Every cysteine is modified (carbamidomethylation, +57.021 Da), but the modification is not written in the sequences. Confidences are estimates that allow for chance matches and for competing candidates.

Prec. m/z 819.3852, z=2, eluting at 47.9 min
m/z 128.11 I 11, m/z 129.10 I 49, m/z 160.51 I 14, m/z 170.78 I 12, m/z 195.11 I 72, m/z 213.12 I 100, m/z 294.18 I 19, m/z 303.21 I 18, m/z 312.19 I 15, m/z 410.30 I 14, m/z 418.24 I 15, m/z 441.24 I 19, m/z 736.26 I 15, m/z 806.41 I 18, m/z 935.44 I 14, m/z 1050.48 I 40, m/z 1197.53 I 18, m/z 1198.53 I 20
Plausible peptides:
#1 (+42.01)-LGVEFDETTADDRK (confidence 85%)
Chemical formula: C69H108N18O28
Calculated mass: 1636.7580 Da
Error: -1.3 ppm
Bond coverage: 8 of 13
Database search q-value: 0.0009
Protein's organism: Homo sapiens
Measured neutral mass: 1636.756 Da
Peak assignments:
128.11	a1
129.10	y1-H2O
195.11	b2-H2O
213.12	b2
294.18	b3-H2O
303.21	y2
312.19	b3
418.24	y3
441.24	b4
806.41	y7
935.44	y8
1050.48	y9
1197.53	y10
1198.53	y10 13C

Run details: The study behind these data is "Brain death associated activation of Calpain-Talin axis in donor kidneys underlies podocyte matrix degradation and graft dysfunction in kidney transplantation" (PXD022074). Source species: Homo sapiens. Sample details: run type: fraction series; material: kidney cortex biopsy, pooled; fraction: gel slice 23. Proteins were digested with trypsin. Acquired on Q Exactive HF.